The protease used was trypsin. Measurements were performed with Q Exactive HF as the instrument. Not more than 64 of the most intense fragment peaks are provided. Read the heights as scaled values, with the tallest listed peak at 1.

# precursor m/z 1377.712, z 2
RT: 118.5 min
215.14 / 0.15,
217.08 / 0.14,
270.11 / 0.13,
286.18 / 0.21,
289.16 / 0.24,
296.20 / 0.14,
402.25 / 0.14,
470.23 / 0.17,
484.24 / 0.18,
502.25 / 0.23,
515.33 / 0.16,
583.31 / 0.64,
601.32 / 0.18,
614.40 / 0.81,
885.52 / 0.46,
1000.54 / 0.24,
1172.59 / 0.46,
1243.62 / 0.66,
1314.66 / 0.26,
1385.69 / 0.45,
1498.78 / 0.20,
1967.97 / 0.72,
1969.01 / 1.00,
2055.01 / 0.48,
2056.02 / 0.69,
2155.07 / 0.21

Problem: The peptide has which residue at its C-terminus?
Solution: Arginine (R).

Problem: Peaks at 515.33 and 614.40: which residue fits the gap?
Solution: The gap equals 99.07 and corresponds to valine (V), which has a residue mass of 99.07.

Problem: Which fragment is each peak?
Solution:
m/z 215.14: b(2)
m/z 217.08: int SE
m/z 286.18: b(3)
m/z 289.16: y(2)
m/z 402.25: y(3)
m/z 484.24: b(5)-H2O
m/z 502.25: b(5)
m/z 515.33: y(4)
m/z 583.31: b(6)-H2O
m/z 601.32: b(6)
m/z 614.40: y(5)
m/z 885.52: y(8)
m/z 1000.54: y(9)
m/z 1172.59: y(11)
m/z 1243.62: y(12)
m/z 1314.66: y(13)
m/z 1385.69: y(14)
m/z 1498.78: y(15)
m/z 1967.97: y(20)
m/z 1969.01: b(21)
m/z 2055.01: y(21)
m/z 2056.02: y(21)+i

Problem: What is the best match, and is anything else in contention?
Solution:
1. TLASEVVSPSGEVLAAAGDDVGDVLINR - 99%

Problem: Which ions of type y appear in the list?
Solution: y2, y3, y4, y5, y8, y9, y11, y12, y13, y14, y15, y20 and y21.